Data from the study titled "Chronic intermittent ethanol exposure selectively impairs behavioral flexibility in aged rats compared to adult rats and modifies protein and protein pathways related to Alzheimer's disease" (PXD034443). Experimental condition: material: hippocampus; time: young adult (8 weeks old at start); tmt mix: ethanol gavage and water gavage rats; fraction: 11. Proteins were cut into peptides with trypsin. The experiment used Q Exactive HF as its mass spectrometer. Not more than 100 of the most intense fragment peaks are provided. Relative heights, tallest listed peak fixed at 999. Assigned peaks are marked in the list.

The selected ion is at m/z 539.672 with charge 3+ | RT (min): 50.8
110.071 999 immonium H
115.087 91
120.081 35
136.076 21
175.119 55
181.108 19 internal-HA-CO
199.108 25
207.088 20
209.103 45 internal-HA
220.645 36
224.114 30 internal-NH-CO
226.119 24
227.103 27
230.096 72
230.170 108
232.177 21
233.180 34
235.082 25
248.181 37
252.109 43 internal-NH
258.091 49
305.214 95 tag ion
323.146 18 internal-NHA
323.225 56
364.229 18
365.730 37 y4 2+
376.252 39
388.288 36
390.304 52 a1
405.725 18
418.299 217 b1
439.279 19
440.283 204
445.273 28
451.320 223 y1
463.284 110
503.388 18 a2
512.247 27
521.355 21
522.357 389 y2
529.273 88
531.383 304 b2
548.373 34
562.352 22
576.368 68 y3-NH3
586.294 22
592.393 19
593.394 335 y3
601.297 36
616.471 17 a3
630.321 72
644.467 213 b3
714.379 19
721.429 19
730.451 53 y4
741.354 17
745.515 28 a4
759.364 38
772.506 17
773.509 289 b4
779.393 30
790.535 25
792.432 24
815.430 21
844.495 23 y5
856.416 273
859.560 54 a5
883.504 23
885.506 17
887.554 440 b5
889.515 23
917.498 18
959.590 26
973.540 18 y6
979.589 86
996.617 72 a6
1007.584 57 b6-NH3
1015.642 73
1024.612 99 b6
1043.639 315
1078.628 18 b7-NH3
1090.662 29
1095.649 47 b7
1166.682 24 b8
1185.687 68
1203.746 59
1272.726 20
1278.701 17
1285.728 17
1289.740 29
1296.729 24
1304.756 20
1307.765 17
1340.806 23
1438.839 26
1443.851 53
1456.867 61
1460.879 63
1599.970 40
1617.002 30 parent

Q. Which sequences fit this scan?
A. (+304.21)-LILENHAAK(+304.21) (confidence 99%)

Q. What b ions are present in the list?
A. b1, b2, b3, b4, b5, b6, b7 and b8.

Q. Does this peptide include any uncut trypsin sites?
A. No missed cleavages.